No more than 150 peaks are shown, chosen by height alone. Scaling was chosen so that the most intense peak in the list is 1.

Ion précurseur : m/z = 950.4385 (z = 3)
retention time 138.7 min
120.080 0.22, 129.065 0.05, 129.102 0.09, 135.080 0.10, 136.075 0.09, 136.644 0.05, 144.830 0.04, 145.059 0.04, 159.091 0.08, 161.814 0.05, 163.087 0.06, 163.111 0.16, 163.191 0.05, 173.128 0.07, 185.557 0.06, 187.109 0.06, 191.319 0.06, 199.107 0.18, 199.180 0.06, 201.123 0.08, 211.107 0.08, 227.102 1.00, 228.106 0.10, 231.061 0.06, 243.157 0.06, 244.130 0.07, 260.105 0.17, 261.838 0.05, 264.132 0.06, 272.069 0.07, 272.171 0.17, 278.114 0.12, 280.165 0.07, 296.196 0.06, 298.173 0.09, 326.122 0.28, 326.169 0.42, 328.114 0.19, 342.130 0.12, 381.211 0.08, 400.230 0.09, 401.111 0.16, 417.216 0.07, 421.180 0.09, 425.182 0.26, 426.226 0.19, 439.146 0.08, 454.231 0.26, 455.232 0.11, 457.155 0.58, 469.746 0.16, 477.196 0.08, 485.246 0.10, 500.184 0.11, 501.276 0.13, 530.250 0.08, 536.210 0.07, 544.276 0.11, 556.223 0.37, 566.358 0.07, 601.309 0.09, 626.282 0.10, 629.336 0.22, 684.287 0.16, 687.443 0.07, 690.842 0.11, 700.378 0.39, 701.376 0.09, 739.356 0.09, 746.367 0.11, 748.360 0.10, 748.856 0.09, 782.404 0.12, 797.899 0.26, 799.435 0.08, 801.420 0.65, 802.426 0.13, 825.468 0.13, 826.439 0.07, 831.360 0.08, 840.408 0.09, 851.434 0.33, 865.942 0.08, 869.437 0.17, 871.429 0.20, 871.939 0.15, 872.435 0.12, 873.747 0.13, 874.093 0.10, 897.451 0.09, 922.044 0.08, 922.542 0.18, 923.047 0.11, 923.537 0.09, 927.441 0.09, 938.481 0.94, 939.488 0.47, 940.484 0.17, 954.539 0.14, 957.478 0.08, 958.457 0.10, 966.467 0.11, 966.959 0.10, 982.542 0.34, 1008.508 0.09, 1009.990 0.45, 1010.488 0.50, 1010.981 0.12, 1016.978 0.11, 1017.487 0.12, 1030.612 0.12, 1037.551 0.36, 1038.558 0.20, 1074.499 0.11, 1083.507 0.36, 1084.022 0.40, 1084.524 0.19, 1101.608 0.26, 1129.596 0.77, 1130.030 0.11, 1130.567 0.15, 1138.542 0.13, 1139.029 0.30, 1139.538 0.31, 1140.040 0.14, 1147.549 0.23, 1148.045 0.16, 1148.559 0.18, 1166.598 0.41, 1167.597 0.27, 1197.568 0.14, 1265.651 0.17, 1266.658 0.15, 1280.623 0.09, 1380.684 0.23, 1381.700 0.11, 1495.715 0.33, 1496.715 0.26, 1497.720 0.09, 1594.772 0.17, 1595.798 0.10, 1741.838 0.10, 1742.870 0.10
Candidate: DDPEVQFSW(+3.99)FVDDVEVHTAQTQPR
Certainty: 90%
Mods: oxidation to kynurenine on W9
Formula: C125H181N33O44
Matched intensity: 61%
Order not shown by the fragments: P23-R24
Matched peaks:
ion	m/z
imm. F	120.080
imm. W	159.091
internal-PE-CO	199.107
internal-PE	227.102
internal-PE iso1	228.106
b2	231.061
internal-SW(+3.99)-H2O	260.105
y2	272.171
internal-SW(+3.99)	278.114
internal-PEV	326.169
b3	328.114
internal-DPE	342.130
y3	400.230
internal-FSW(+3.99)	425.182
b4-H2O	439.146
internal-PEVQ	454.231
internal-PEVQ iso1	455.232
b4	457.155
y8(2+)	469.746
internal-FVDD	477.196
y4	501.276
b5	556.223
y5	629.336
b6	684.287
y12(2+)	690.842
y6	700.378
y6 iso1	701.376
y13-H2O(2+)	739.356
y13(2+)	748.360
y13(2+) iso1	748.856
y14(2+)	797.899
y7	801.420
y7 iso1	802.426
b7	831.360
y15(2+)	871.429
y8	938.481
y8 iso1	939.488
y8 iso2	940.484
y16-H2O(2+)	957.478
y16(2+)	966.467
y17(2+)	1009.990
y17(2+) iso1	1010.488
y17(2+) iso2	1010.981
y9	1037.551
y9 iso1	1038.558
y18-H2O(2+)	1074.499
y18(2+)	1083.507
y19-H2O(2+)	1138.542
y19-NH3(2+)	1139.029
y19-NH3(2+) iso1	1139.538
y19-NH3(2+) iso2	1140.040
y19(2+)	1147.549
y19(2+) iso1	1148.045
y10	1166.598
y10 iso1	1167.597
y11	1265.651
y11 iso1	1266.658
y12	1380.684
y13	1495.715
y13 iso1	1496.715
y13 iso2	1497.720
y14	1594.772
y15	1741.838

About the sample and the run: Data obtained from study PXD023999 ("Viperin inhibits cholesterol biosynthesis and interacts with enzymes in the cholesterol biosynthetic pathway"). Sample from Homo sapiens. Recorded for this sample: strain: HEK293T; material: cells; genotype: 3x-FLAG empty vector; treatment: anti-FLAG pull-down; extract: anti-FLAG immunoprecipitation. Proteins were subjected to digestion with trypsin. Spectra were recorded on Orbitrap Fusion using HCD fragmentation.